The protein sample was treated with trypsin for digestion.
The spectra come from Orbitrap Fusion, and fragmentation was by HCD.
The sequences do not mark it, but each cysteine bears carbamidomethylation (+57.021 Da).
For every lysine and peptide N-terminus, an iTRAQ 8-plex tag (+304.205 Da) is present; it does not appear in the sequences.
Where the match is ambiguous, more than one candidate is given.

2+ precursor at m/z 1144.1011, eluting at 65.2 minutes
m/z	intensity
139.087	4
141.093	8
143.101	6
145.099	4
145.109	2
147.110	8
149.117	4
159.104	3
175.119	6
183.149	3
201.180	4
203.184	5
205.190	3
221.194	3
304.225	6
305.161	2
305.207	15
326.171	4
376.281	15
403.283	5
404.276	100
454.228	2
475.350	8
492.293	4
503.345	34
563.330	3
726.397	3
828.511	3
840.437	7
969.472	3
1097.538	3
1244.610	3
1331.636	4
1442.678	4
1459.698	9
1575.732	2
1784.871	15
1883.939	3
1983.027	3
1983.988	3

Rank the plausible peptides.
VVPLDQSFQENYAGIFR, probability 0.99

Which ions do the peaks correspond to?
mz,ion
175.119,y(1)
305.161,y(2)-NH3
326.171,internal-PLD
376.281,a(1)
404.276,b(1)
454.228,internal-PLDQ
475.350,a(2)
492.293,y(4)
503.345,b(2)
563.330,y(5)
726.397,y(6)
828.511,b(5)
840.437,y(7)
969.472,y(8)
1097.538,y(9)
1244.610,y(10)
1331.636,y(11)
1442.678,y(12)-NH3
1459.698,y(12)
1784.871,y(15)
1883.939,y(16)